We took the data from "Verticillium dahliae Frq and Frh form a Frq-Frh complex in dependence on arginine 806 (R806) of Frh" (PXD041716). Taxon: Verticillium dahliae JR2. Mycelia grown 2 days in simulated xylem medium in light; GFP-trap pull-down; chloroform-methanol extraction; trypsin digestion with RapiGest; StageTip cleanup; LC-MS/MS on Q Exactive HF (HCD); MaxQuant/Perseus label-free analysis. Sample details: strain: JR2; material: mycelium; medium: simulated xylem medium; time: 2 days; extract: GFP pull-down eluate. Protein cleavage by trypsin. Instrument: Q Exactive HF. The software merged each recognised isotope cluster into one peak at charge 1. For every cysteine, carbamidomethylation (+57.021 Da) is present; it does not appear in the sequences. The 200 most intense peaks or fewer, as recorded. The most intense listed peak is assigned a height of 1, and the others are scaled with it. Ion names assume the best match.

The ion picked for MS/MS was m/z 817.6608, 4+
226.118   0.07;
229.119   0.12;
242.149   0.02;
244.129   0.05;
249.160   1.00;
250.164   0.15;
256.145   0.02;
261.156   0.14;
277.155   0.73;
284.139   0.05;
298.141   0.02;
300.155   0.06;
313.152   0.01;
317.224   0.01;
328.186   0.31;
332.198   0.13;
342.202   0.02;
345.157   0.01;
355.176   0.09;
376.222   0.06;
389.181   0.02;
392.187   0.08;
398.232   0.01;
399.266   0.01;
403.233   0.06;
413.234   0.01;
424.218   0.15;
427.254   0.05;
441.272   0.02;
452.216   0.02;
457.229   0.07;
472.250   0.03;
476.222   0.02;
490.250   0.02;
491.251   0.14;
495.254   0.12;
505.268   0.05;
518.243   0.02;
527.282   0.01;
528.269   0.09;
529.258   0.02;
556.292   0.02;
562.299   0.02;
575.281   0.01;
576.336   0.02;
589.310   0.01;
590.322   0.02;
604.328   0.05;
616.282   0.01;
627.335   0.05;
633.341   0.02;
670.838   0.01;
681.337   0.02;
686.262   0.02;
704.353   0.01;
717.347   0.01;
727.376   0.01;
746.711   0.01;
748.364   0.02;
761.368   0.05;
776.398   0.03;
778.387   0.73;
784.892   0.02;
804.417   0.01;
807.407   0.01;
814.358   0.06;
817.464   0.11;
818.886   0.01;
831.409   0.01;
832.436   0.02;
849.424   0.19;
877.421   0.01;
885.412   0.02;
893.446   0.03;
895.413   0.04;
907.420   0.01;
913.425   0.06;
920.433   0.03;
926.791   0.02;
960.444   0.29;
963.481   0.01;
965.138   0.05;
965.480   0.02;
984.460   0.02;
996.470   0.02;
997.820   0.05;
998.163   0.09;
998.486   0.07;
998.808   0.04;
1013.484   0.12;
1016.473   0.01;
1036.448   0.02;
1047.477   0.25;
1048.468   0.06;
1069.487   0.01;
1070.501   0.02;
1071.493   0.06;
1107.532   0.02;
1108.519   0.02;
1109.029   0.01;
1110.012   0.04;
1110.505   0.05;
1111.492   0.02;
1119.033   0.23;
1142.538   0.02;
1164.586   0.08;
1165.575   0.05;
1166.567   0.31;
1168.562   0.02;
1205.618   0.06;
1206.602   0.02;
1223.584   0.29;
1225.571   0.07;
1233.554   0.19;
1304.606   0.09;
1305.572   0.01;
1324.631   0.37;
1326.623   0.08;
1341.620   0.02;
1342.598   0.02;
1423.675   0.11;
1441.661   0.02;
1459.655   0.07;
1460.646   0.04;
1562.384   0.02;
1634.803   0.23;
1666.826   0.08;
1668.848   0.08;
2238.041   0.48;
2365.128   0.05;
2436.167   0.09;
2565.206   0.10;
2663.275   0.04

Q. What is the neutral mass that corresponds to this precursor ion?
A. M = (m/z − 1.00728) × 4 = 3266.614 Da.

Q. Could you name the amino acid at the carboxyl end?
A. K, that is, lysine.

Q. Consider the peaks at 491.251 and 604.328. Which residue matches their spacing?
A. A gap of 113.077 fits leucine or isoleucine (L/I), residue mass 113.084.

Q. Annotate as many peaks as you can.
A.
- 249.160: a2
- 277.155: b2
- 778.387: y6
- 1324.631: y12
- 1166.567: y10
- 328.186: int LVD
- 1223.584: y11
- 1119.033: y21++
- 849.424: y7
- 250.164: a2 iso1
- 424.218: y3
- 261.156: y2
- 491.251: b4
- 229.119: int DL
- 495.254: y4
- 1423.675: y13
- 2565.206: y24
- 998.163: y28+++ iso1
- 2436.167: y23
- 355.176: int APW
- 1666.826: y15
- 457.229: int DLVE
- 300.155: int VEA
- 376.222: b3
- 284.139: int PW
- 427.254: int VDLV
- 244.129: y2-NH3
- 997.820: y28+++
- 761.368: y6-NH3
- 1110.505: y21-H2O++ iso1
- 2365.128: y22
- 604.328: b5
- 1110.012: y21-H2O++
- 776.398: y14++
- 576.336: a5
- 1070.501: y20++
- 681.337: y5
- 256.145: int PW-CO
- 342.202: int LVE
- 389.181: int PGYA
- 518.243: int YAPW
- 984.460: y18++
- 832.436: b7
- 441.272: int LVDL
- 575.281: y10-NH3++
- 963.481: b18-H2O++
- 313.152: int TGPG

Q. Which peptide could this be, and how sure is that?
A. YLVDLVEAKPTAEGDDKVTGPGYAPWAYNK
Probability correct: 0.99